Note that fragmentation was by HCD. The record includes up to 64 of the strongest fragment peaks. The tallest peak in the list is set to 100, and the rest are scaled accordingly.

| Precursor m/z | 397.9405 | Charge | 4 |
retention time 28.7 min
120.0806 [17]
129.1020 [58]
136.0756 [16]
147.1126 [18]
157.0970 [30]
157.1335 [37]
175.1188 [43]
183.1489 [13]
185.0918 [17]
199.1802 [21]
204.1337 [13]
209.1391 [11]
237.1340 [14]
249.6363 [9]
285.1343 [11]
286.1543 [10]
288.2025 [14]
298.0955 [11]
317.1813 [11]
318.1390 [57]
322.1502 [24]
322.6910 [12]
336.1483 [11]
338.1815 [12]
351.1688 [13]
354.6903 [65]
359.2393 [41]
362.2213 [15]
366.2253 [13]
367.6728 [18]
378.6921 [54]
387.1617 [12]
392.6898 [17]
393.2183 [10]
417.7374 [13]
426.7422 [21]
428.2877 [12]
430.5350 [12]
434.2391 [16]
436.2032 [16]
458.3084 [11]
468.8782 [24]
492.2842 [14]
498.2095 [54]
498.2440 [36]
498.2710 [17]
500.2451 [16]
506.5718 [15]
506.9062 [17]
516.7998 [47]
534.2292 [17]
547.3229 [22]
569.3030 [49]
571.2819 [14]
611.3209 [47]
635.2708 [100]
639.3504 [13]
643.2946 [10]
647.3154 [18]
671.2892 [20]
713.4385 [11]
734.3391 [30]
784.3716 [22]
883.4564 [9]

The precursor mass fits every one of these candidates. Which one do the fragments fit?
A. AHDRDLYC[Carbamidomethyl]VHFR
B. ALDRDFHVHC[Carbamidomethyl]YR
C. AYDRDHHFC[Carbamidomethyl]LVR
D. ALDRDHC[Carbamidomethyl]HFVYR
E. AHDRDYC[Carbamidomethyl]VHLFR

Answer B: ALDRDFHVHC[Carbamidomethyl]YR.

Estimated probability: 99%
Annotation: 635.2708 y4, 318.1390 y4(2+), 498.2095 y3, 175.1188 y1, 157.1335 a2, 734.3391 y5, 468.8782 y10(3+), 367.6728 y5(2+), 506.9062 y11(3+)+i, 120.0806 immonium F, 534.2292 int(DRDF), 136.0756 immonium Y, 436.2032 y6(2+), 500.2451 int(LDRD), 506.5718 y11(3+), 571.2819 b5, 351.1688 b6-NH3(2+), 387.1617 int(DRD), 338.1815 y2, 430.5350 y9(3+)